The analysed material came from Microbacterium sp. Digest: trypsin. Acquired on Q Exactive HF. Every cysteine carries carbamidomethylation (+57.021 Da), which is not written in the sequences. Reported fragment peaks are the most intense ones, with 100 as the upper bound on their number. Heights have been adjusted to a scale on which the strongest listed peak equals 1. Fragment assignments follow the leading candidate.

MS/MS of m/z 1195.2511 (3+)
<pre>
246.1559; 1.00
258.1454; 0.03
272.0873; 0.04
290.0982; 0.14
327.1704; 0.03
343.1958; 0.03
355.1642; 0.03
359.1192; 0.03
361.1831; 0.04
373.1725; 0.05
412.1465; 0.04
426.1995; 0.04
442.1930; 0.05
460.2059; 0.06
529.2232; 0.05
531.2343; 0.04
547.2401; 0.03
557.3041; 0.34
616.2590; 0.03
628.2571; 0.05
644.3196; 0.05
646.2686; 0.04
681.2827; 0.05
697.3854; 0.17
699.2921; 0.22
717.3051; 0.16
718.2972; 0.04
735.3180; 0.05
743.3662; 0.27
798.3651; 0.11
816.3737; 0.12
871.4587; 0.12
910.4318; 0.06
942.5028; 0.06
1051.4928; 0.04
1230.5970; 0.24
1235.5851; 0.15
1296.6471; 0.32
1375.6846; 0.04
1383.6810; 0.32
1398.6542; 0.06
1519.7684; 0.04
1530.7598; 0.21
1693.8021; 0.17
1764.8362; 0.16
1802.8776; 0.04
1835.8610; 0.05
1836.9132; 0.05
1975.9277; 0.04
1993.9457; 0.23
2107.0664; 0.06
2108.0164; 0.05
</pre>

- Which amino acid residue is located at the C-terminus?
  Arginine, symbol R.

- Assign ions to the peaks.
  246.1559 (y2) | 361.1831 (y3) | 557.3041 (y5) | 743.3662 (y7) | 871.4587 (y8) | 942.5028 (y9) | 1296.6471 (y12) | 1383.6810 (y13) | 1530.7598 (y14) | 1693.8021 (y15) | 1764.8362 (y16) | 1835.8610 (y17) | 1993.9457 (y19) | 2107.0664 (y20) | 1375.6846 (y26 2+) | 258.1454 (b3) | 373.1725 (b4) | 460.2059 (b5) | 547.2401 (b6) | 735.3180 (b8) | 1975.9277 (y19-H2O) | 355.1642 (b4-H2O) | 442.1930 (b5-H2O) | 529.2232 (b6-H2O) | 616.2590 (b7-H2O) | 717.3051 (b8-H2O) | 816.3737 (b9-H2O) | 1802.8776 (b19-NH3) | 272.0873 (internal SDS-H2O) | 290.0982 (internal SDS) | 343.1958 (internal TQI) | 426.1995 (internal PEQA)

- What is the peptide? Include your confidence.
  AVSDSSSTVAETTQIIGTAAYFSPEQAKGEPVDAR (confidence 99%)